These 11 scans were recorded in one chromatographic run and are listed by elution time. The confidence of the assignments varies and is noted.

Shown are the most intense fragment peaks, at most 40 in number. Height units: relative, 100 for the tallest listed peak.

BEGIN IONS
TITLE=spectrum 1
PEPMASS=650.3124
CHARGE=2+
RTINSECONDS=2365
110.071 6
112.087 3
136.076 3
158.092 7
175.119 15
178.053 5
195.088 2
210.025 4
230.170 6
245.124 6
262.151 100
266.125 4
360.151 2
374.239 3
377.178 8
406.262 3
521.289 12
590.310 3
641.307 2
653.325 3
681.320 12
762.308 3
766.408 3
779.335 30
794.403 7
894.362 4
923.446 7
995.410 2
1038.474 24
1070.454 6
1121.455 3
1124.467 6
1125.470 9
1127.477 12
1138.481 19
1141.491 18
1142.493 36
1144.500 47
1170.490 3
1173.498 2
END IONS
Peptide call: [TMTpro]-TDC[Carbamidomethyl]LEDSR, near certain, 99%
Elemental formula: C45[13C]7H87N13[15N]2O21S
Cleavages seen: 7 of 7
Neutral mass: 1298.610 Da
Ions assigned: {"y2": 262.15, "y6": 779.34, "b6": 1038.47, "y1": 175.12, "b3": 681.32, "b2": 521.29, "y3": 377.18, "b5": 923.45, "b4": 794.40, "y1-NH3": 158.09, "y2-NH3": 245.12, "y7": 894.36, "b1": 406.26, "immonium R-NH3": 112.09, "a4": 766.41, "y6-NH3": 762.31, "a3": 653.33, "precursor-H2O 2+": 641.31, "y3-NH3": 360.15}

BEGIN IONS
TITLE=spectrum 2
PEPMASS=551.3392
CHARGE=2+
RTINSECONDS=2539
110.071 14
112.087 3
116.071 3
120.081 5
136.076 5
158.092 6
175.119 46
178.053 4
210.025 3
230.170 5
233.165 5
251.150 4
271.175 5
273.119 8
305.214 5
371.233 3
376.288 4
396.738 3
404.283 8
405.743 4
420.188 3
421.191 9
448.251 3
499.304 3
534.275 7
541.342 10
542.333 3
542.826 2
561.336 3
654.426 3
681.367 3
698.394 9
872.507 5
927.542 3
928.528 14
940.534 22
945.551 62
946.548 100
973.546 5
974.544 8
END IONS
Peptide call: [TMTpro]-VHISSVR, near certain, 99%
Elemental formula: C42[13C]7H85N13[15N]2O13
Cleavages seen: 5 of 6
Neutral mass: 1100.664 Da
Ions assigned: {"y1": 175.12, "immonium H": 110.07, "b2": 541.34, "y6": 698.39, "b1": 404.28, "y1-NH3": 158.09, "cleaved tag": 305.21, "a1": 376.29, "b5-H2O 2+": 405.74, "y6-NH3": 681.37, "precursor-H2O 2+": 542.33, "immonium R-NH3": 112.09, "y4": 448.25, "y5": 561.34, "b4 2+": 371.23, "b3": 654.43, "precursor-NH3 2+": 542.83}

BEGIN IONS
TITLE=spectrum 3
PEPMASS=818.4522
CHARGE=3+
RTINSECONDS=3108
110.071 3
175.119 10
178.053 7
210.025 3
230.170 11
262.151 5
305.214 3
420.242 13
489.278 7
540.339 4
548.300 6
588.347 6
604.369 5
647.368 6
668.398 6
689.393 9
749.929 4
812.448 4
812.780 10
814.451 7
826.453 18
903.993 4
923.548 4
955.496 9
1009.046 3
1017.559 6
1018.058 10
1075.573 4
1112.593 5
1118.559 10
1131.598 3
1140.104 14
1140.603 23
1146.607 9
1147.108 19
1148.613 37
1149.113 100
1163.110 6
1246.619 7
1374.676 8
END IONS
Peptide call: [TMTpro]-DQVK[TMTpro]QQYEHTVQVSR, near certain, 99%
Elemental formula: C94[13C]14H175N27[15N]4O33
Cleavages seen: 13 of 14
Neutral mass: 2452.335 Da
Ions assigned: {"y7": 826.45, "b1": 420.24, "y14 2+ iso1": 1018.06, "precursor-NH3 3+": 812.78, "y9": 1118.56, "y1": 175.12, "y6": 689.39, "y8": 955.50, "y11": 1374.68, "y10": 1246.62, "y4": 489.28, "b8 2+": 814.45, "y14 2+": 1017.56, "b3": 647.37, "b6 2+": 668.40, "b2": 548.30, "y5": 588.35, "b5 2+": 604.37, "y2": 262.15, "y12 2+": 903.99, "b4 2+": 540.34, "b7 2+": 749.93, "precursor-H2O 3+": 812.45, "cleaved tag": 305.21, "immonium H": 110.07, "y14-NH3 2+": 1009.05, "b14-NH3 2+": 1131.60}

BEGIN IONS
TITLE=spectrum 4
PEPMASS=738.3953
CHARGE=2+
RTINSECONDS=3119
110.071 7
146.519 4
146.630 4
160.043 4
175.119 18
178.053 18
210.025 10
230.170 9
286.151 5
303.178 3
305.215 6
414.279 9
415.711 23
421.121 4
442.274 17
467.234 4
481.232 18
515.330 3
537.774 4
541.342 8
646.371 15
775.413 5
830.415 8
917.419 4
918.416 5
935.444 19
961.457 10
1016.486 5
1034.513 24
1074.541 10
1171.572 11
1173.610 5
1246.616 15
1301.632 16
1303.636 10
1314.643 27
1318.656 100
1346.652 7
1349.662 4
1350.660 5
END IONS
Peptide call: [TMTpro]-HVC[Carbamidomethyl]EMLVQR, near certain, 99%
Elemental formula: C56[13C]7H107N17[15N]2O17S2
Cleavages seen: 8 of 8
Neutral mass: 1474.776 Da
Ions assigned: {"y8": 1034.51, "b4 2+": 415.71, "y7": 935.44, "y1": 175.12, "b5 2+": 481.23, "b1": 442.27, "y5": 646.37, "b5": 961.46, "b6": 1074.54, "a1": 414.28, "b2": 541.34, "b4": 830.42, "immonium H": 110.07, "cleaved tag": 305.22, "y2-NH3": 286.15, "b7": 1173.61, "y7-NH3": 918.42, "y6": 775.41, "b6 2+": 537.77, "internal C[Carbamidomethyl]EM": 421.12, "y2": 303.18, "y4": 515.33}

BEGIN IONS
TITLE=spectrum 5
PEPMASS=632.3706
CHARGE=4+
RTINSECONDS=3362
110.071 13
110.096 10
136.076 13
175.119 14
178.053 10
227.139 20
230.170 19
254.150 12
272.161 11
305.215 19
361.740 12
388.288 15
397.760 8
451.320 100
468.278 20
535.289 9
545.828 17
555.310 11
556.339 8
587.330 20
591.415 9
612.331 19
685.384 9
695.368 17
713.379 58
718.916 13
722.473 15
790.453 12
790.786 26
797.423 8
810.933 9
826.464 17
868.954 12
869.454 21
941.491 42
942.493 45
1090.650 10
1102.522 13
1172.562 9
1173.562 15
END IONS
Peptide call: [TMTpro]-DTGK[TMTpro]TPVEPEVAIHRIR, toss-up, 60% / something unlisted, toss-up, 40%
Neutral mass: 2525.453 Da
Ions assigned: {"cleaved tag": 305.22, "y9 2+": 545.83, "y1": 175.12, "b8 2+": 718.92, "immonium H": 110.07, "y9": 1090.65, "b5 2+": 556.34}

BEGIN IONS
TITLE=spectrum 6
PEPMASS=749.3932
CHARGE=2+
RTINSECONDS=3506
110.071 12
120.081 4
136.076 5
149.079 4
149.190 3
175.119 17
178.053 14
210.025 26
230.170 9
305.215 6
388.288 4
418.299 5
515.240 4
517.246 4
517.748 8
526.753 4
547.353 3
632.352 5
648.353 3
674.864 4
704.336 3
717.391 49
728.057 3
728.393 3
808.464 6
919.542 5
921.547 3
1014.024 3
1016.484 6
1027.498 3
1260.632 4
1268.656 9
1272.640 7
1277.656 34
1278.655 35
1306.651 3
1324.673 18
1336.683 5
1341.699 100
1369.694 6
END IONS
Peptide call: [TMTpro]-LTISAEC[Carbamidomethyl]PM[Oxidation]R, very likely, 90%
Elemental formula: C56[13C]7H109N15[15N]2O20S2
Cleavages seen: 3 of 9
Neutral mass: 1496.772 Da
Ions assigned: {"precursor-CH4SO 2+": 717.39, "y1": 175.12, "cleaved tag": 305.22, "y9-CH4SO": 1016.48, "b1": 418.30, "b6": 919.54, "y4-CH4SO": 515.24}

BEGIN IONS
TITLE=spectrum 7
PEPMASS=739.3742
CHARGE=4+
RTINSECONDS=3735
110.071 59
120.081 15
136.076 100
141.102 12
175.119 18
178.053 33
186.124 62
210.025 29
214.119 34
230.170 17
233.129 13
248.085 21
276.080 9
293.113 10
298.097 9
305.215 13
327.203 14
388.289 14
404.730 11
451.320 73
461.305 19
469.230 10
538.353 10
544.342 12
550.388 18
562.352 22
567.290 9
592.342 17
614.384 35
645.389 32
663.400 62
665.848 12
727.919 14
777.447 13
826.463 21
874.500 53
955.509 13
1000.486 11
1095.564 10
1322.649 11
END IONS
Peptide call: [TMTpro]-GVTTYEASIQYHC[Carbamidomethyl]HEPYYK[TMTpro], near certain, 99%
Elemental formula: C122[13C]14H198N28[15N]4O39S
Cleavages seen: 9 of 18
Neutral mass: 2953.468 Da
Ions assigned: {"immonium Y": 136.08, "y1": 451.32, "b4": 663.40, "immonium H": 110.07, "y4": 874.50, "y2": 614.38, "b4-H2O": 645.39, "b3": 562.35, "b5": 826.46, "b2": 461.31, "cleaved tag": 305.22, "y3": 777.45, "b6": 955.51, "b3-H2O": 544.34, "y13 2+": 1000.49, "internal YE": 293.11, "b8-H2O": 1095.56, "internal HC[Carbamidomethyl]": 298.10}

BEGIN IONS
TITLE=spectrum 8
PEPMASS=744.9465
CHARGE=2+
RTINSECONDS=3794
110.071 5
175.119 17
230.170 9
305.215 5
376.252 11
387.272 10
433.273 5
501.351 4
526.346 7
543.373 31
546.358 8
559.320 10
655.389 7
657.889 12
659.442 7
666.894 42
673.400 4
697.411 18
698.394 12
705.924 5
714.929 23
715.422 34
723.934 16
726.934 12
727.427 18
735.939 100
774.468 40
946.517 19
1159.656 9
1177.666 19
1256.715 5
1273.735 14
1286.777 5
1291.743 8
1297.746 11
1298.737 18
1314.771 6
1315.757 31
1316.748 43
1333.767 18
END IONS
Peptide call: [TMTpro]-AGLLDGDRVLR, near certain, 99%
Elemental formula: C58[13C]7H114N18[15N]2O19
Cleavages seen: 8 of 10
Neutral mass: 1487.878 Da
Ions assigned: {"precursor-H2O 2+": 735.94, "b5": 774.47, "y6": 715.42, "y4": 543.37, "b7": 946.52, "y6-H2O": 697.41, "y1": 175.12, "b10 2+": 657.89, "y6-NH3": 698.39, "b10-NH3": 1297.75, "b1": 376.25, "y3": 387.27, "b3": 546.36, "y4-NH3": 526.35, "b4": 659.44, "b10": 1314.77, "a10": 1286.78, "b2": 433.27, "cleaved tag": 305.22}

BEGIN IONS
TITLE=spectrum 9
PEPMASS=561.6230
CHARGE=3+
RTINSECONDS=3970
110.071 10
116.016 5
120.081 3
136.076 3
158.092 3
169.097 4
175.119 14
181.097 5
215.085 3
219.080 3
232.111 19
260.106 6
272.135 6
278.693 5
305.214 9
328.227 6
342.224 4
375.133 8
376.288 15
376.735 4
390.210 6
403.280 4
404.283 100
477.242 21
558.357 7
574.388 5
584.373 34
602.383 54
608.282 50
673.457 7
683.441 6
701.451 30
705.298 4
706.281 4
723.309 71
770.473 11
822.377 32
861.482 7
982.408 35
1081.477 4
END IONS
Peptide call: [TMTpro]-VPTVC[Carbamidomethyl]VDMSTNR, near certain, 99%
Elemental formula: C63[13C]7H120N18[15N]2O23S2
Cleavages seen: 9 of 11
Neutral mass: 1681.847 Da
Ions assigned: {"b1": 404.28, "y6": 723.31, "b3": 602.38, "y5": 608.28, "y8": 982.41, "b3-H2O": 584.37, "y7": 822.38, "b4": 701.45, "y4": 477.24, "internal VC[Carbamidomethyl]-CO": 232.11, "a1": 376.29, "y1": 175.12, "cleaved tag": 305.21, "internal C[Carbamidomethyl]VD": 375.13, "a4": 673.46, "b5": 861.48, "internal VC[Carbamidomethyl]": 260.11, "y2-NH3": 272.14, "b4-H2O": 683.44, "y3": 390.21, "a3": 574.39, "y6-NH3": 706.28, "y9": 1081.48, "y6-H2O": 705.30, "internal MS": 219.08, "y1-NH3": 158.09}

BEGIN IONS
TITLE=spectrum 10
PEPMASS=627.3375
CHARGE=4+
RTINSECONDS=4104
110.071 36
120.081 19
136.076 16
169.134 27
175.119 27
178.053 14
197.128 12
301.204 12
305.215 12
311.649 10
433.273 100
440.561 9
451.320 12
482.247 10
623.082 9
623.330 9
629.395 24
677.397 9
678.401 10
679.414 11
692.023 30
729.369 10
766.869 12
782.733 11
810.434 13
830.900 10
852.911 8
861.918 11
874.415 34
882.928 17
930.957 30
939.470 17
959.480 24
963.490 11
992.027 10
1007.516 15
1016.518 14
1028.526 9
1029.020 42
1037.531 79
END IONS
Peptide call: [TMTpro]-QPVLSQTEARELVERC[Carbamidomethyl]MR, very likely, 90%
Elemental formula: C98[13C]7H181N31[15N]2O33S2
Cleavages seen: 7 of 17
Neutral mass: 2505.321 Da
Ions assigned: {"b1": 433.27, "y17 2+": 1037.53, "y17-NH3 2+": 1029.02, "y14-NH3 2+": 874.42, "y15-NH3 2+": 930.96, "y17 3+": 692.02, "internal PV-CO": 169.13, "y1": 175.12, "b3": 629.40, "y14 2+": 882.93, "y15 2+": 939.47, "cleaved tag": 305.22, "internal PV": 197.13, "y12-NH3 2+": 766.87, "y7": 963.49, "y13-NH3 2+": 830.90, "y7 2+": 482.25, "y4 2+": 311.65, "y17-H2O 2+": 1028.53, "precursor-NH3 4+ iso1": 623.33, "precursor-NH3 4+": 623.08, "y10 3+": 440.56}

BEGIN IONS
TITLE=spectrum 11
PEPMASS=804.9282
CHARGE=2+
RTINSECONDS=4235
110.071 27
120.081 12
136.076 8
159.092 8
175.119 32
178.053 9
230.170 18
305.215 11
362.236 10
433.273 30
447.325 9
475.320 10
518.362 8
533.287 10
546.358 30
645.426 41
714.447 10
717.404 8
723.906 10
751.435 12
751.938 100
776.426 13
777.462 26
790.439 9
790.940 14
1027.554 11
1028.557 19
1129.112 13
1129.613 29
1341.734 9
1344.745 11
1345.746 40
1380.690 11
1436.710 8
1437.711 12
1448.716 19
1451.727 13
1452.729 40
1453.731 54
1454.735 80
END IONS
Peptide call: [TMTpro]-GEC[Carbamidomethyl]VTVQGWIR, toss-up, 60% / [TMTpro]-GAMGDGVLMAGGIR, long shot, 10% / something unlisted, long shot, 30%
The fragments do not clearly separate these candidates.
Neutral mass: 1607.842 Da
Ions assigned (first sequence): {"y1": 175.12, "cleaved tag": 305.22, "b1": 362.24, "immonium W": 159.09}

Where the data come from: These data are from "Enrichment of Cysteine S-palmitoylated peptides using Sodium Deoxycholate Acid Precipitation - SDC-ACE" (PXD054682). The study's record names Acyrthosiphon pisum and Mus musculus. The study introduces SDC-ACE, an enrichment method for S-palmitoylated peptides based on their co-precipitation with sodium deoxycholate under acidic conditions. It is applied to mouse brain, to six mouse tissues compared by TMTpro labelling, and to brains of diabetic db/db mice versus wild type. Sample details: material: tissue membrane protein fraction (pooled TMT mix of six tissues); tmt channels: kidney, heart, brain, liver, brown adipose tissue, white adipose tissue (2 replicates each), tissue mixture; extract: SDC-ACE enriched de-palmitoylated peptides; method: TMTpro labelling, high pH RP fractionation, Orbitrap Exploris 480, HCD; fraction: high pH fraction 04. The peptides result from digestion with trypsin. The peptide ions were fragmented by HCD.